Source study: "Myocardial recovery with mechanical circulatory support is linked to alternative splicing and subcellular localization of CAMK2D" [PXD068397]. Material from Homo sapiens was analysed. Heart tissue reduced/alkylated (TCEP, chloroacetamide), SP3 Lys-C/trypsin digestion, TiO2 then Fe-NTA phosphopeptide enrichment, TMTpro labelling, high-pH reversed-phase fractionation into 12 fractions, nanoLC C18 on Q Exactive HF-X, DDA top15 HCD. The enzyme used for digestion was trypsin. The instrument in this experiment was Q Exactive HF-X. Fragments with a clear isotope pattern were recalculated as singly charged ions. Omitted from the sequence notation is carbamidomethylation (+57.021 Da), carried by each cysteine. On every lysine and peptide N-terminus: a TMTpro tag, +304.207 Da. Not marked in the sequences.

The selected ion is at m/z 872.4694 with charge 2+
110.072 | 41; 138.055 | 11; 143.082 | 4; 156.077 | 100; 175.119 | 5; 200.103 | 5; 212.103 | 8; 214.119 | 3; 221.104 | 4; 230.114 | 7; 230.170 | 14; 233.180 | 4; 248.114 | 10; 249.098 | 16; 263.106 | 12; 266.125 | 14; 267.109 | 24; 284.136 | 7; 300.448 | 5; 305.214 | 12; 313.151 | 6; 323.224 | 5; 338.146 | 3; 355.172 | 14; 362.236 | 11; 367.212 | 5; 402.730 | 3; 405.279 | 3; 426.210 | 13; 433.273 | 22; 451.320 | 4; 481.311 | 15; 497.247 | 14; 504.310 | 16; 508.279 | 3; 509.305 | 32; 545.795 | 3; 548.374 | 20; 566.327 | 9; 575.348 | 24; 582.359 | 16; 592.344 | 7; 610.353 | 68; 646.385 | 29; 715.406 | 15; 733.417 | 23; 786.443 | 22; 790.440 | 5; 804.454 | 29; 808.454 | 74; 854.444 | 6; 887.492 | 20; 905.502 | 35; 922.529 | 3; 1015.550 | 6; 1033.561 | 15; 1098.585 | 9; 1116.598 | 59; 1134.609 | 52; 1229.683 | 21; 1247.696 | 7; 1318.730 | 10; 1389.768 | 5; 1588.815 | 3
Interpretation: QAAASATQTIAAAQH, 0.99
Formula: C67[13C]7H123N21[15N]2O25 | Intensity explained: 64% | Bond coverage: 14 of 14 | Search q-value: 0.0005 | Protein match: Talin-1 (TLN1, Q9Y490) | Location: 923-937 | Organism: Homo sapiens | Observed mass: 1742.924 Da | Peptide ends: one end was not made by the enzyme
Peak annotations:
m/z 156.077: y1
m/z 1116.598: b9-H2O
m/z 1134.609: b9
m/z 110.072: immonium H
m/z 905.502: b7
m/z 646.385: b4
m/z 804.454: b6
m/z 267.109: y2-NH3
m/z 575.348: b3
m/z 733.417: b5
m/z 786.443: b6-H2O
m/z 433.273: b1
m/z 1229.683: b10-H2O
m/z 887.492: b7-H2O
m/z 504.310: b2
m/z 1033.561: b8
m/z 715.406: b5-H2O
m/z 355.172: y3
m/z 266.125: y2-H2O
m/z 497.247: y5
m/z 426.210: y4
m/z 305.214: whole tag
m/z 1318.730: b11
m/z 212.103: int. TQ-H2O
m/z 1247.696: b10
m/z 230.114: int. TQ
m/z 284.136: y2
m/z 1015.550: b8-H2O
m/z 1389.768: b12
m/z 200.103: int. AQ
m/z 143.082: int. AA
m/z 214.119: int. AAA
m/z 405.279: a1
m/z 338.146: y3-NH3